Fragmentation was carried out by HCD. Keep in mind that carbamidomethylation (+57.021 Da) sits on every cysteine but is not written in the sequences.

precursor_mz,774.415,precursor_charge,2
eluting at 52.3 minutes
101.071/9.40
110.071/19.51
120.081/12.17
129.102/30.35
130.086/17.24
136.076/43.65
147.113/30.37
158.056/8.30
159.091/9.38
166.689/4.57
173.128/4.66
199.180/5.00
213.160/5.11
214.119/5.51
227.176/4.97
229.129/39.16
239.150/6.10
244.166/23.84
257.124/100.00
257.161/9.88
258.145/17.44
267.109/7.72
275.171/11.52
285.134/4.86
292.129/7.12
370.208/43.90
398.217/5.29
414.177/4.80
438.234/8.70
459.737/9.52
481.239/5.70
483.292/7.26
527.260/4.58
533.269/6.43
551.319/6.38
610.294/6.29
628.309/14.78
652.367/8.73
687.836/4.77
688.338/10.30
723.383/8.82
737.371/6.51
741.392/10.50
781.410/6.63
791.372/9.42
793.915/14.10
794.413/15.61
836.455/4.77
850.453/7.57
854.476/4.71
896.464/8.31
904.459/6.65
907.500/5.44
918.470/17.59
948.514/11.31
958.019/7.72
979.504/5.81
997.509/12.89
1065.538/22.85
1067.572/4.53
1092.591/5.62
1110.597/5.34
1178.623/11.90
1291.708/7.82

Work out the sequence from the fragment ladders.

Precursor record: m/z 774.415 | charge 2+ | neutral mass 1546.815 Da.

y series, C-terminal end first, starting from the mass of water plus a proton (19.018):
y1 147.113: +128.095 = K
y2 275.171: +128.058 = Q
y3 438.234: +163.063 = Y
y4 551.319: +113.085 = L/I
y5 652.367: +101.048 = T
y6 781.410: +129.043 = E
y7 918.470: +137.060 = H
y8 1065.538: +147.068 = F
y9 1178.623: +113.085 = L/I
y10 1291.708: +113.085 = L/I
Beyond the last y ion, up to the whole peptide (MH+): 256.11 = maybe Q + Q

We read the b series from the N-terminus, starting from a proton (1.007):
b 158.056: +157.049 = a gap that this step does not resolve
b 257.124: +99.068 = V
b 370.208: +113.084 = L/I
b 483.292: +113.084 = L/I
b 896.464: +413.172 = a gap that this step does not resolve
b 997.509: +101.045 = T
b 1110.597: +113.088 = L/I
Whole peptide (MH+, less water) minus the last b ion: 419.22 = a gap that this step does not resolve

The steps fix [157.049 Da]VLLFHETLYQK, where a mass stands for residues that they leave open. I and L are not distinguished.

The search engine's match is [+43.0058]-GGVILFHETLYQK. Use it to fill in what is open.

157.049 = [+43.0058]-GG (calculated 157.049)
Calculated mass 1546.814 Da; observed 1546.815 Da.

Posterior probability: 0.99
Fragment ions:
101.071 Q immonium
110.071 H immonium
120.081 F immonium
129.102 y1-H2O+
130.086 y1-NH3+
136.076 Y immonium
147.113 y1+
158.056 b2+
199.180 internal IL-CO
213.160 internal VI
227.176 internal IL
229.129 a3+
257.124 b3+
257.161 y2-H2O+
258.145 y2-NH3+
267.109 internal HE
275.171 y2+
285.134 internal FH
292.129 internal YQ
370.208 b4+
398.217 internal LFH
414.177 internal FHE
438.234 y3+
459.737 y7++
481.239 internal HETL
483.292 b5+
527.260 internal LFHE
533.269 y8++
551.319 y4+
652.367 y5+
781.410 y6+
896.464 b8+
918.470 y7+
979.504 b9-H2O+
997.509 b9+
1065.538 y8+
1092.591 b10-H2O+
1110.597 b10+
1178.623 y9+
1291.708 y10+